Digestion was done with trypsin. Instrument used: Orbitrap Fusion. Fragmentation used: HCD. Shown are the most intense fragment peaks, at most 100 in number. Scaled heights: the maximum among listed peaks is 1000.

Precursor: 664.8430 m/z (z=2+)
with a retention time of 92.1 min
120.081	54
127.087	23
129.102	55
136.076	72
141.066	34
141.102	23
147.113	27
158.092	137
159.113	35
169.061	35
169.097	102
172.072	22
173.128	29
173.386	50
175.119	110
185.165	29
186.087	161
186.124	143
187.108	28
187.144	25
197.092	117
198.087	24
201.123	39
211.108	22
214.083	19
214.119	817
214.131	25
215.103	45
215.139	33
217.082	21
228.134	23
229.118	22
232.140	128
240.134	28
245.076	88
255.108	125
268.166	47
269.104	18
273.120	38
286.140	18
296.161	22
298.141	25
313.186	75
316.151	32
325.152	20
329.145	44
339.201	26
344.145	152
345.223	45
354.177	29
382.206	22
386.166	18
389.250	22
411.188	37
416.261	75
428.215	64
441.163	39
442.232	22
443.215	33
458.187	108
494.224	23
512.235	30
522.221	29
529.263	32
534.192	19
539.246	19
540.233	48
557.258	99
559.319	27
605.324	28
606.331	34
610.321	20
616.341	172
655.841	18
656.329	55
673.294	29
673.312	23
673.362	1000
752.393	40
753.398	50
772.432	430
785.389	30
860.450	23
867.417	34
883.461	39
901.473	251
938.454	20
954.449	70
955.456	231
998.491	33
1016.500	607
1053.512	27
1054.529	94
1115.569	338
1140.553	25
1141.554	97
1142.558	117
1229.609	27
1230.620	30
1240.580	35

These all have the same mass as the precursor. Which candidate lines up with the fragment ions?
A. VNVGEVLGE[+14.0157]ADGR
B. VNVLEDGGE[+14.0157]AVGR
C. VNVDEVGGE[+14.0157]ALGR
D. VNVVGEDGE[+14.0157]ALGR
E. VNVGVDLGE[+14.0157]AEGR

Which one? C, VNVDEVGGE[+14.0157]ALGR. Count of matched b and y ions: 7 for A, 8 for B, 17 for C, 11 for D and 7 for E.

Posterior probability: 90%
Assignments: 673.362 y7, 214.119 b2, 1016.500 y10, 772.432 y8, 1115.569 y11, 901.473 y9, 616.341 y6, 344.145 int VDE, 186.124 a2, 158.092 y1-NH3, 232.140 y2, 197.092 b2-NH3, 175.119 y1, 458.187 int NVDE, 557.258 b5, 245.076 int DE, 416.261 y4, 313.186 b3, 428.215 b4, 656.329 b6, 540.233 b5-NH3, 345.223 y3, 215.103 int VD, 329.145 int NVD, 883.461 y9-H2O, 201.123 int EV-CO, 411.188 b4-NH3, 998.491 y10-H2O, 443.215 int VDEV, 529.263 a5, 1230.620 y12 13C, 187.108 int VD-CO, 1229.609 y12, 559.319 y5, 214.131 y2-H2O, 296.161 b3-NH3, 229.118 int EV, 211.108 int EV-H2O, 442.232 y9-H2O^2, 217.082 int DE-CO, 539.246 b5-H2O, 655.841 parent-H2O^2, 286.140 int EVG